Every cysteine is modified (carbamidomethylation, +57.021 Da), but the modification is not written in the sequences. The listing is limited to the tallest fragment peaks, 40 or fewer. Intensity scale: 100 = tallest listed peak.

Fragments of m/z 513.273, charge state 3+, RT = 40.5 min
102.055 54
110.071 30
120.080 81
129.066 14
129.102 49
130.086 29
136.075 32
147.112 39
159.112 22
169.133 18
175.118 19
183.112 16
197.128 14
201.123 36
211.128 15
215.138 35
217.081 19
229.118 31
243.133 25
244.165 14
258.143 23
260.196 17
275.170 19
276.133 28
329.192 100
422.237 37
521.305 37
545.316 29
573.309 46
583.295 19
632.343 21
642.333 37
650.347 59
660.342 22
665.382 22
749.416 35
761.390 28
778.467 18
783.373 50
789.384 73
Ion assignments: 147.112 [y1], 275.170 [y2], 422.237 [y3], 521.305 [y4], 650.347 [y5], 749.416 [y6], 329.192 [b3], 573.309 [b5], 660.342 [b6], 789.384 [b7], 129.102 [y1-18], 130.086 [y1-17], 258.143 [y2-17], 642.333 [b6-18], 545.316 [a5], 632.343 [a6], 761.390 [a7], 201.123 [internal EV-28], 217.081 [internal SE], 229.118 [internal EV], 276.133 [internal FQ], 102.055 [imm. E], 120.080 [imm. F]
Proposed peptide: RTAPFSEVEVFQK
Posterior probability: 0.99
Next best: -
Modifications: none
Chemical formula: C70H108N18O21
Monoisotopic mass: 1536.7936 Da
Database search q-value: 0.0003
From protein: Microtubule-associated protein futsch-like (LOC116298974, A0A6P8ICI1)
Residues: 81-93
Precursor neutral mass: 1536.797 Da
Stretches of unproven order: R1-A3, P4-F5

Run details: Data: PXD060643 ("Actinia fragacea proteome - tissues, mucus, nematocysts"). The sample was taken from Actinia fragacea. The proteins underwent trypsin digestion. Which instrument? Q Exactive HF.